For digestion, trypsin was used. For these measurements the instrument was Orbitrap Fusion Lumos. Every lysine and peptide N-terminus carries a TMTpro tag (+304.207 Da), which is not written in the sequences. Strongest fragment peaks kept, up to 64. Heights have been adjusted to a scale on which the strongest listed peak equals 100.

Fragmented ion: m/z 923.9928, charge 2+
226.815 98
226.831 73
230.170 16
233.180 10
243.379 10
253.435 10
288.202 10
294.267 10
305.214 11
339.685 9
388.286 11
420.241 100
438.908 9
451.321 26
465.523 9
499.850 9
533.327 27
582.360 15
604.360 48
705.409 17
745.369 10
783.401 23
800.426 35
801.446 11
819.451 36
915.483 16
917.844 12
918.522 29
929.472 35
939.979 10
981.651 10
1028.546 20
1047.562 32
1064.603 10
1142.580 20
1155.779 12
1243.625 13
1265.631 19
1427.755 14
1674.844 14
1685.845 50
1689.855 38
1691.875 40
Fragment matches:
* 451.32 = y(1) +K
* 582.36 = y(2) +M
* 800.43 = y(3) +W[Dioxidation]
* 929.47 = y(4) +E
* 1028.55 = y(5) +V
* 1142.58 = y(6) +N
* 1243.63 = y(7) +T
* 1427.76 = y(9) +IA
* 420.24 = b(1) +D
* 533.33 = b(2) +I
* 604.36 = b(3) +A
* 705.41 = b(4) +T
* 819.45 = b(5) +N
* 918.52 = b(6) +V
* 1047.56 = b(7) +E
* 1265.63 = b(8) +W[Dioxidation]
* 783.40 = y(3)-NH3
* 801.45 = b(5)-H2O
* 915.48 = parent-NH3^2
* 305.21 = cleaved tag
Assignment: DIATNVEW[Dioxidation]MK [fairly high, 90%]
Mods: dioxidation on W8; Molecular formula: C69[13C]14H133N15[15N]4O25S; Protein match: Peptidoglycan-associated lipoprotein (pal, Q6MQ51); Organism: Bdellovibrio bacteriovorus; Precursor neutral mass: 1845.971 Da; Residues the ladder does not order: none